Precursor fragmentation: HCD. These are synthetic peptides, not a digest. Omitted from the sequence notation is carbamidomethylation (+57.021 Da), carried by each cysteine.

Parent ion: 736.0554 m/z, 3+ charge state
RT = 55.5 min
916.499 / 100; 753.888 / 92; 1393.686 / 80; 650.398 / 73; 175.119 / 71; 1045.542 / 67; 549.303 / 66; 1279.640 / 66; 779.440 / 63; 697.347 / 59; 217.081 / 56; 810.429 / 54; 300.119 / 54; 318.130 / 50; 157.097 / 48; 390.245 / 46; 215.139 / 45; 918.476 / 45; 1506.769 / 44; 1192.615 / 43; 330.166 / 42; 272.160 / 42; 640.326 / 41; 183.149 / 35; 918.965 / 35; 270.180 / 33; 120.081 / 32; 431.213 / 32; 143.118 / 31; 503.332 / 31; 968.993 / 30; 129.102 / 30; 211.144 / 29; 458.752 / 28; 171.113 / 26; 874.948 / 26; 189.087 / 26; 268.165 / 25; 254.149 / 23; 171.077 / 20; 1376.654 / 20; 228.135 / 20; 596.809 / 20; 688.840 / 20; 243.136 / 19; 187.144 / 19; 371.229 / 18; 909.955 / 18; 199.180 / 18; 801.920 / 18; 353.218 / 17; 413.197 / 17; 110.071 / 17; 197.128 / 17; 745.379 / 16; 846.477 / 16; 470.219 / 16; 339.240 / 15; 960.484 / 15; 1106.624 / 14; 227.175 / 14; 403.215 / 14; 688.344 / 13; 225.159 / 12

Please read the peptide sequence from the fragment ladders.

The precursor has m/z 736.0554 and charge 3+, which gives a neutral mass of 2205.144 Da.

For the y series, read from the C-terminus and start from water plus a proton (19.018):
y1 175.119: +156.101 = R
y3 390.245: +215.126 = a gap (could be K + S, in either order)
y4 503.332: +113.087 = L/I
y5 650.398: +147.066 = F
y6 779.440: +129.042 = E
y7 916.499: +137.059 = H
y8 1045.542: +129.043 = E
y9 1192.615: +147.073 = F
y10 1279.640: +87.025 = S
y11 1393.686: +114.046 = N
y12 1506.769: +113.083 = L/I
Delta mass, final y ion to intact peptide (MH+): 699.38 = a gap (residues unknown)

Starting from a proton (1.007), the b series reads from the N-terminus:
b(n) 157.097: +156.090 = a gap (could be R, or G + V, in either order)
b(n) 270.180: +113.083 = L/I
b(n) 371.229: +101.049 = T

From b 371.229, y 1506.769 and the neutral mass: 329.16 = a gap (residues unknown)

Reading, N- to C-terminus: [156.090]LT[329.16]LNSFEHEFL[215.126]R (unresolved stretches are given as masses). I and L are not distinguished.

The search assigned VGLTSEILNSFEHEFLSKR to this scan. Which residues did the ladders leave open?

156.090: VG, 156.090 by calculation
329.16: SEI, 329.159 by calculation
215.126: SK, 215.127 by calculation
The peptide's calculated mass is 2205.143 Da.

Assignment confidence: high
What each peak is: 175.119 y1 +R, 390.245 y3 +SK, 503.332 y4 +L, 650.398 y5 +F, 779.440 y6 +E, 916.499 y7 +H, 458.752 y7++, 1045.542 y8 +E, 1192.615 y9 +F, 596.809 y9++, 1279.640 y10 +S, 640.326 y10++, 1393.686 y11 +N, 697.347 y11++, 1506.769 y12 +L, 753.888 y12++, 810.429 y13++ +I, 874.948 y14++ +E, 918.476 y15++ +S, 968.993 y16++ +T, 157.097 b2 +VG, 270.180 b3 +L, 371.229 b4 +T, 1376.654 y11-NH3, 688.344 y11-H2O++, 688.840 y11-NH3++, 745.379 y12-NH3++, 801.920 y13-NH3++, 909.955 y15-NH3++, 960.484 y16-NH3++, 353.218 b4-H2O, 129.102 a2, 143.118 GL-CO internal, 171.077 TS-H2O internal, 171.113 GL internal, 187.144 LT-CO internal, 189.087 TS internal, 197.128 LT-H2O internal, 199.180 IL-CO internal, 215.139 LT internal, 217.081 SE internal, 227.175 IL internal, 228.135 LN internal, 243.136 EI internal, 254.149 GLT-H2O internal, 272.160 GLT internal, 300.119 TSE-H2O internal, 318.130 TSE internal, 330.166 SEI internal, 431.213 LTSE internal, 110.071 H immonium, 120.081 F immonium